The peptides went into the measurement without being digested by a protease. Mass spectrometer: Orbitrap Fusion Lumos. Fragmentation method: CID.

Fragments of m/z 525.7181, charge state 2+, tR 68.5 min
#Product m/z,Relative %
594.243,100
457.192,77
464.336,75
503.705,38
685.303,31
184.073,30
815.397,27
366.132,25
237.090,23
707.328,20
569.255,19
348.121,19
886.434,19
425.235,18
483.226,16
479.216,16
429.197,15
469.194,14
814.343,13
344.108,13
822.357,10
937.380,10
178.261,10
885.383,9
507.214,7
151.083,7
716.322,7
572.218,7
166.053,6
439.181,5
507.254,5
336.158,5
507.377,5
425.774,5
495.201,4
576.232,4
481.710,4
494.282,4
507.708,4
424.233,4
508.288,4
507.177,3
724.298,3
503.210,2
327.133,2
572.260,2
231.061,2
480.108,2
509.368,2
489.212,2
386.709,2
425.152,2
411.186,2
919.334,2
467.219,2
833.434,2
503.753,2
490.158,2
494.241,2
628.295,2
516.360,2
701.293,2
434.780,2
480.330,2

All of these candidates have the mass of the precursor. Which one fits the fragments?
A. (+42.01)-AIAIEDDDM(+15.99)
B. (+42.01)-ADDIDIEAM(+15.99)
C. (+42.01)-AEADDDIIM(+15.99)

Answer: B

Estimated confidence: 99%
Identified fragments: [(594.24, "y5"), (457.19, "b4"), (685.30, "b6"), (366.13, "y3"), (237.09, "y2"), (707.33, "y6"), (348.12, "y3-H2O"), (479.22, "y4"), (429.20, "a4"), (814.34, "b7"), (344.11, "b3"), (822.36, "y7"), (937.38, "y8"), (885.38, "b8"), (572.22, "b5"), (166.05, "y1"), (439.18, "b4-H2O"), (576.23, "y5-H2O"), (231.06, "internal DD")]
Probable co-eluting peptide: DPNLEFVAM(+15.99), charge 2, m/z 526.24; its peaks: y3 336.16, y4 483.23, b5 569.26, b6 716.32, b7 815.40, b8 886.43